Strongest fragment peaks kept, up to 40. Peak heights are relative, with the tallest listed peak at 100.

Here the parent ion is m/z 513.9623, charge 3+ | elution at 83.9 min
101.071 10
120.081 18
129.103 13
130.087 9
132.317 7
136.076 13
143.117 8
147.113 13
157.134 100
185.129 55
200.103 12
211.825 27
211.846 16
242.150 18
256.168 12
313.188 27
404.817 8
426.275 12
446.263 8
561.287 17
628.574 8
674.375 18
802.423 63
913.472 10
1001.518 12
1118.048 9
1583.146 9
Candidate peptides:
  ALALGIAQGALDEAVK | very high
Mods: none
Theoretical neutral mass: 1538.8668 Da
Mass error: -1.1 ppm
Explained intensity: 77%
Bond coverage: 9 of 15
Species: Clostridioides difficile
Observed mass: 1538.865 Da
Explained peaks: y1 (147.113), y4 (446.263), y5 (561.287), y6 (674.375), y8 (802.423), y10 (1001.518), b2 (185.129), b3 (256.168), b5 (426.275), y1-H2O (129.103), y1-NH3 (130.087), y9-NH3 (913.472), a2 (157.134), AQ internal (200.103), ALG internal (242.150), IAQ internal (313.188), Q immonium (101.071)

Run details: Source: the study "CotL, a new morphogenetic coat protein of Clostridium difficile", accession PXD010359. The sample originates from Clostridioides difficile 630. Recorded for this sample: strain: 630; material: spores; extract: total spore proteins, urea 8 M. Proteins were cut into peptides with trypsin. These are HCD spectra acquired on Q Exactive HF.